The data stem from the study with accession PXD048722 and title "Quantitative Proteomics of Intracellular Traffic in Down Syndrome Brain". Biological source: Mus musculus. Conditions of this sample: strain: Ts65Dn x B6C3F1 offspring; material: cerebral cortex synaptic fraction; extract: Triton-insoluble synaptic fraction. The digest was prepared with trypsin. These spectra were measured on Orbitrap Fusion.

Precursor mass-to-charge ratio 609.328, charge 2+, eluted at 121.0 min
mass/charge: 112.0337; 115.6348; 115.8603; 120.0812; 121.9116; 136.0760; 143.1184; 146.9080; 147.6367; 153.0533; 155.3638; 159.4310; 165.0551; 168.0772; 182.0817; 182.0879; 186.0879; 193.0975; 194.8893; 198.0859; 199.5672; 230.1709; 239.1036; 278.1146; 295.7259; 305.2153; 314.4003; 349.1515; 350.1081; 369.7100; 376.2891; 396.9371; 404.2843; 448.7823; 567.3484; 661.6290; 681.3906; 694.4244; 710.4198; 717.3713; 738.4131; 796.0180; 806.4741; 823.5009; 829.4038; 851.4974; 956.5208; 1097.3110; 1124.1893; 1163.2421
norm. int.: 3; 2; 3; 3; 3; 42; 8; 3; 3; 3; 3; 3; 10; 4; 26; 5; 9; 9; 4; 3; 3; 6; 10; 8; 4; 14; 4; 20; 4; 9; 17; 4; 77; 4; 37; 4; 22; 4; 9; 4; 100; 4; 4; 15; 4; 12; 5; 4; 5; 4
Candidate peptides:
1) (tmtpro)-VYNGLQGY, almost certain, 99%
PTMs: a TMTpro tag on the N-terminus | Calculated monoisotopic mass: 1216.6413 Da | Intensity explained: 73% | Taxon: Mus musculus | Residues whose order the peaks leave open: none
Peak assignments: 136.08 (imm. Y) | 182.08 (y1+) | 186.09 (internal QG) | 239.10 (y2+) | 278.11 (internal YN) | 305.22 (tag ion) | 349.15 (y3-H2O+) | 376.29 (a1+) | 404.28 (b1+) | 567.35 (b2+) | 681.39 (b3+) | 710.42 (a4+) | 738.41 (b4+) | 823.50 (a5+) | 851.50 (b5+)